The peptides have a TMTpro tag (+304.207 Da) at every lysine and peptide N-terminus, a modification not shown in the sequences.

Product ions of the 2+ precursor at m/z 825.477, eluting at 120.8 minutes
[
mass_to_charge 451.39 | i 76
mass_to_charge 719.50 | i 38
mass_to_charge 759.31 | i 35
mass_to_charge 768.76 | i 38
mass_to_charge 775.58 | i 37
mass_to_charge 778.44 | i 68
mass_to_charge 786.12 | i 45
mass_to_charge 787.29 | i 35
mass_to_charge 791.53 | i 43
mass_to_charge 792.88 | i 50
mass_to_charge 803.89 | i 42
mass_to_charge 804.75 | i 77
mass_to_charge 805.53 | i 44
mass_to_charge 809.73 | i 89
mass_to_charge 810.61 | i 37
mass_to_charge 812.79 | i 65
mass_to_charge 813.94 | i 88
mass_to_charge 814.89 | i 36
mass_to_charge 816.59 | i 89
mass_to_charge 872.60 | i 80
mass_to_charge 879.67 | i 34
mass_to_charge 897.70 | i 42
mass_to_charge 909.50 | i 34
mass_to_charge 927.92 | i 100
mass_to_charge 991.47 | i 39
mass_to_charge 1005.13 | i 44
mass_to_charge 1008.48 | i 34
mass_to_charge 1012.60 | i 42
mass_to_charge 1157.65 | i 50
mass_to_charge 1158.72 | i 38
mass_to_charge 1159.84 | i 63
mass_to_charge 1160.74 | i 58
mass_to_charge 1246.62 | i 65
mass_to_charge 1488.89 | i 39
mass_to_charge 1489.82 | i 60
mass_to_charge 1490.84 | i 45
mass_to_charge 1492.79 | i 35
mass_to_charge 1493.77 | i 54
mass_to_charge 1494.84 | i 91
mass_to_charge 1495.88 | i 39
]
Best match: VQMDMLQVLLR [0.90]
Monoisotopic mass: 1648.9329 Da; Explained intensity: 16%; Cleavages seen: 3 of 10; From protein: DNA polymerase delta catalytic subunit (POLD1, P28340); Organism: Homo sapiens; Measured neutral mass: 1648.939 Da; Order not shown by the fragments: Q2-D4, L6-R11
Fragment ions: b4 (778.44) | prec-H2O 2+ (816.59) | y7 (872.60) | b5 (909.50) | y10 (1246.62)

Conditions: Origin (species): Homo sapiens. Experimental condition: strain: HEK293T; material: cultured cells; extract: AHA-labelled newly synthesized proteins, streptavidin enrichment. Digestion: trypsin. Precursors were fragmented using CID; instrument: Orbitrap Fusion Lumos. Fragment m/z values are accurate only to about 0.5.